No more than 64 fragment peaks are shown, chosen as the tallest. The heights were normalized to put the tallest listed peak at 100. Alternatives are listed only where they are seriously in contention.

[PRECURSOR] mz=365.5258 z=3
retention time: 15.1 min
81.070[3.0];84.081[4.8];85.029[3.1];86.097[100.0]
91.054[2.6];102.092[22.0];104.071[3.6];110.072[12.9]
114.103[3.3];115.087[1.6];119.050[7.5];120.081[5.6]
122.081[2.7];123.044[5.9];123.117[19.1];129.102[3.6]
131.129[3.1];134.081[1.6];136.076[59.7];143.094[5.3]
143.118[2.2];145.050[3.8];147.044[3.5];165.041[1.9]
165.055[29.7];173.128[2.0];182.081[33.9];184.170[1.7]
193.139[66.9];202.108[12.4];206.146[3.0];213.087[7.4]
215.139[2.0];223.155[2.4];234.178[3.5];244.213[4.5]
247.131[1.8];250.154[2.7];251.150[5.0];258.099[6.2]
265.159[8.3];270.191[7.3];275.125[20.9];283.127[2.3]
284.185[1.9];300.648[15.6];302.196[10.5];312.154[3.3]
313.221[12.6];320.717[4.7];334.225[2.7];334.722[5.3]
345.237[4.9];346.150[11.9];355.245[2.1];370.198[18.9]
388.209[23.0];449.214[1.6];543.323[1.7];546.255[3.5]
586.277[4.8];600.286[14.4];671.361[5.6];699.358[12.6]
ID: HHIPDVITY (0.99)
PTMs: none | Calculated monoisotopic mass: 1093.5556 Da | Precursor mass error: -0.1 ppm | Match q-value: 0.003 | Protein match: Squalene synthase (FDFT1, P37268) | Protein positions: 268-276 | Species: Homo sapiens
Peak identities: 86.097 is imm L/I, 110.072 is imm H, 136.076 is imm Y, 182.081 is y1, 213.087 is internal-PD, 215.139 is internal-IT, 223.155 is internal-HI-CO, 247.131 is a2, 251.150 is internal-HI, 275.125 is b2, 283.127 is y2, 300.648 is b5++, 312.154 is internal-PDV, 370.198 is b3-H2O, 388.209 is b3, 600.286 is b5, 671.361 is a6, 699.358 is b6

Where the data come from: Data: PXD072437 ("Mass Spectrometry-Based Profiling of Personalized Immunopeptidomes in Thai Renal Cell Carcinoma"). Sample: Homo sapiens. Sample details: material: kidney tumour tissue; clinical group: renal cell carcinoma; extract: HLA class I immunopeptides (W6/32 immunoprecipitation); fraction: 2. These are peptides measured without any protease digest. Instrument for these spectra: Q Exactive HF.